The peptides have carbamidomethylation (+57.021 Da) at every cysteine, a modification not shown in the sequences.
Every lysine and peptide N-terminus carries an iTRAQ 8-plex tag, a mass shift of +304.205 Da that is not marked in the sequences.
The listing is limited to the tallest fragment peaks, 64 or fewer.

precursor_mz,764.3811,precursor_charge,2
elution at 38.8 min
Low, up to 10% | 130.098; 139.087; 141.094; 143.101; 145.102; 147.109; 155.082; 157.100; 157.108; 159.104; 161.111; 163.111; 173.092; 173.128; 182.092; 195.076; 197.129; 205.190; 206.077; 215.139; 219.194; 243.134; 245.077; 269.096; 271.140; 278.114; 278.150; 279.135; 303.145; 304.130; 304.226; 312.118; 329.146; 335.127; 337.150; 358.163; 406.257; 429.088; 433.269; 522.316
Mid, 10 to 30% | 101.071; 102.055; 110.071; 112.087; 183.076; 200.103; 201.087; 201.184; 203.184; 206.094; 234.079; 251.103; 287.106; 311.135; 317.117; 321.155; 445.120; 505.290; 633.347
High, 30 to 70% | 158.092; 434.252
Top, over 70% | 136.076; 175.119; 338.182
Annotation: 175.12 is y_1 +R, 338.18 is y_2 +Y, 434.25 is b_1 +E, 505.29 is b_2 +A, 633.35 is b_3 +Q, 157.11 is y_1-H2O, 158.09 is y_1-NH3, 321.16 is y_2-NH3, 406.26 is a_1, 173.09 is AE-CO internal, 183.08 is AE-H2O internal, 200.10 is AQ internal, 201.09 is AE internal, 215.14 is EL-CO internal, 243.13 is EL internal, 245.08 is ED internal, 271.14 is AQA internal, 311.14 is QAE-H2O internal, 329.15 is QAE internal, 358.16 is LED internal, 101.07 is Imm-Q, 102.06 is Imm-E, 112.09 is Imm-R-NH3, 136.08 is Imm-Y
Peptide call: EAQAELEDYR, 99%
PTMs: only the fixed ones; Formula: C58[13C]7H102N17[15N]O24; Mass error: -2.8 ppm; Explained intensity: 60%; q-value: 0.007; Source protein: Ankycorbin (Rai14, Q5U312); Observed mass: 1526.748 Da; Stretches of unproven order: A4-D8

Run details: Sample organism: Rattus rattus. Recorded for this sample: material: INS-1E insulinoma cells; strain: INS-1E. Proteins were proteolysed with trypsin. Acquired on LTQ Orbitrap Velos with HCD.